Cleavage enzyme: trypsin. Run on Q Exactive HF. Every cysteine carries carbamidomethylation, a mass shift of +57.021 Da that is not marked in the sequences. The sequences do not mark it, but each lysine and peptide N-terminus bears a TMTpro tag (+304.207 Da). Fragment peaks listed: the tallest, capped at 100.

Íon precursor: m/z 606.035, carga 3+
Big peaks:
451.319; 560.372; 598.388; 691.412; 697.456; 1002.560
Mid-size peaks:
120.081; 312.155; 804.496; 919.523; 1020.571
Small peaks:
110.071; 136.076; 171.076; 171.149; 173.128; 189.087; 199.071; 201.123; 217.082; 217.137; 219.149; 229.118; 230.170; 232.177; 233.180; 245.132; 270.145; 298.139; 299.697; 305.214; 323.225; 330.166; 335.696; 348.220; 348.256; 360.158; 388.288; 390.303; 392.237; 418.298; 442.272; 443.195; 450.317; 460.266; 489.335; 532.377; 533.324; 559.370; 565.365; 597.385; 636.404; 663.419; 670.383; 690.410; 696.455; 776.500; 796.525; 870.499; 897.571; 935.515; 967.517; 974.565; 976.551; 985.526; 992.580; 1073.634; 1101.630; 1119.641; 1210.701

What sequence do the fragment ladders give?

The precursor sits at m/z 606.035 with charge 3+, so the neutral mass is 1815.083 Da.

y series, C-terminal end first, starting from the mass of water plus a proton (19.018):
y1 451.319: +432.301 = K(+304.21)
y2 598.388: +147.069 = F
y3 697.456: +99.068 = V
y4 796.525: +99.069 = V
y5 897.571: +101.046 = T
Final y -> MH+: 918.52 = a gap of unknown composition

b series, N-terminal end first, starting from the mass of a proton (1.007):
b1 418.298: +417.291 = L/I with the terminal +304.21
b2 489.335: +71.037 = A
b3 560.372: +71.037 = A
b4 691.412: +131.040 = M
b5 804.496: +113.084 = L/I
b6 919.523: +115.027 = D
b7 1020.571: +101.048 = T
b8 1119.641: +99.070 = V
Last b ion to MH+ minus water: 678.44 = a gap of unknown composition

The match is LAAMLDTVVFK (calculated mass 1815.083 Da). The steps do not tell L from I, so the letters chosen there are not shown by the ladders.

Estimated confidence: confident, 99%
Peak labels: immonium F = 120.081, internal TV-CO = 173.128, internal DT-CO = 189.087, internal DT-H2O = 199.071, internal TV = 201.123, internal DT = 217.082, internal ML-CO = 217.137, internal LD = 229.118, internal ML = 245.132, y2 2+ = 299.697, whole tag = 305.214, internal LDT-H2O = 312.155, internal LDT = 330.166, internal MLD = 360.158, a1 = 390.303, b1 = 418.298, y1 = 451.319, b2 = 489.335, a3 = 532.377, b3 = 560.372, y2 = 598.388, a4 = 663.419, b4 = 691.412, y3 = 697.456, a5 = 776.500, y4 = 796.525, b5 = 804.496, y5 = 897.571, b6 = 919.523, a7 = 992.580, b7-H2O = 1002.560, b7 = 1020.571, b8-H2O = 1101.630, b8 = 1119.641